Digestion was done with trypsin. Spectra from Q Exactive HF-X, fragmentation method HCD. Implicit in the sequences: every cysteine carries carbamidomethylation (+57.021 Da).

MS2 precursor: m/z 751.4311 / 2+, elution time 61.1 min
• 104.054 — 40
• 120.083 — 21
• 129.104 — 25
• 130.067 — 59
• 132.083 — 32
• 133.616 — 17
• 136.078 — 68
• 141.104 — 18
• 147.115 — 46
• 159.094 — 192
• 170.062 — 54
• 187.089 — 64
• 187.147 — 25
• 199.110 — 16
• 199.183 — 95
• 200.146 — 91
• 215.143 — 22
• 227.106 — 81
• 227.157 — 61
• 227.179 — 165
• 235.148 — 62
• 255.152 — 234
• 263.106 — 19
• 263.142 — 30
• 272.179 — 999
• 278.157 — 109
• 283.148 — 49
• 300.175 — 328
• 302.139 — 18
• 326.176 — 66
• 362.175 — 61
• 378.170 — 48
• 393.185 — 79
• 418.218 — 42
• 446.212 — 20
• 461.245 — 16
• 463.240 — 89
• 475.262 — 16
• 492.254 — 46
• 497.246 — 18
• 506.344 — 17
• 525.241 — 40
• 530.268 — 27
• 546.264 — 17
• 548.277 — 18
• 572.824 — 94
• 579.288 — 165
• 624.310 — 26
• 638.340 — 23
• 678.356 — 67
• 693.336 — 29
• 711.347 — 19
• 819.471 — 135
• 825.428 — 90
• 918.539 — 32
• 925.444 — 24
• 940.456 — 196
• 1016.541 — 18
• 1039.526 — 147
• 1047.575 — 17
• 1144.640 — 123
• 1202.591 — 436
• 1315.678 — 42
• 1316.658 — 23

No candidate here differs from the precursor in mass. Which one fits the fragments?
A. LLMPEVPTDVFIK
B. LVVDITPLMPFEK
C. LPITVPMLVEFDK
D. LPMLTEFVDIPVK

It is A, LLMPEVPTDVFIK.

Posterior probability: 99%
Peak assignments: [(104.05, "immonium M"), (120.08, "immonium F"), (129.10, "y1-18"), (147.12, "y1"), (199.18, "a2"), (227.18, "b2"), (506.34, "y4"), (572.82, "y10^2"), (638.34, "y11^2"), (819.47, "y7"), (918.54, "y8"), (1144.64, "y10")]
Probably co-isolated: WIYVDFVSVDMK/2 at m/z 751.38, with y2 278.16, b2 300.18, y3 393.19, b3 463.24, y4 492.25, y5 579.29, y6 678.36, y7 825.43, y8 940.46, y9 1039.53, y10 1202.59, y11 1315.68